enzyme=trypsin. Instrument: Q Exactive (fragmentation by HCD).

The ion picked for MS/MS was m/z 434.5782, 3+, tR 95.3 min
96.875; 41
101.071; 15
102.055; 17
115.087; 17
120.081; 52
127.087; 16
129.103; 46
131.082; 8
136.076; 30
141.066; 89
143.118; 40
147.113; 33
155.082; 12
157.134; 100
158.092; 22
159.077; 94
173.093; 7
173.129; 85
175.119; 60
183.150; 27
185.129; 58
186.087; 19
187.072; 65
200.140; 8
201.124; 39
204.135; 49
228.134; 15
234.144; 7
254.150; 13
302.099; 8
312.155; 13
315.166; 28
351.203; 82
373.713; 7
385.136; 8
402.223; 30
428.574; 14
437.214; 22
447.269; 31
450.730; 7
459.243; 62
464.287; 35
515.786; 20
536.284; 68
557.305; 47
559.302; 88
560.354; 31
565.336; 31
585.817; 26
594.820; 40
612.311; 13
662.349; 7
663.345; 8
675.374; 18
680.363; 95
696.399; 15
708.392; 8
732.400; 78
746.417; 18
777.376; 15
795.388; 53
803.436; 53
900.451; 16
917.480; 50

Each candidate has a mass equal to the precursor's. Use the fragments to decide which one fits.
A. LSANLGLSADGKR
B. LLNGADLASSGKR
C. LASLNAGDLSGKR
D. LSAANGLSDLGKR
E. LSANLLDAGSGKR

C
Match counts for b and y ions: 8 for A, 3 for B, 13 for C, 5 for D and 7 for E.

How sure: secure
Fragment ions: 157.134 is a2, 158.092 is y1-NH3, 175.119 is y1, 185.129 is b2, 254.150 is b3-H2O, 315.166 is int SLN, 402.223 is y8++, 428.574 is prec-H2O+++, 447.269 is y4, 450.730 is y9-NH3++, 459.243 is y9++, 515.786 is y10++, 559.302 is y11++, 560.354 is y5, 585.817 is y12-H2O++, 594.820 is y12++, 675.374 is y6, 732.400 is y7, 803.436 is y8, 900.451 is y9-NH3, 917.480 is y9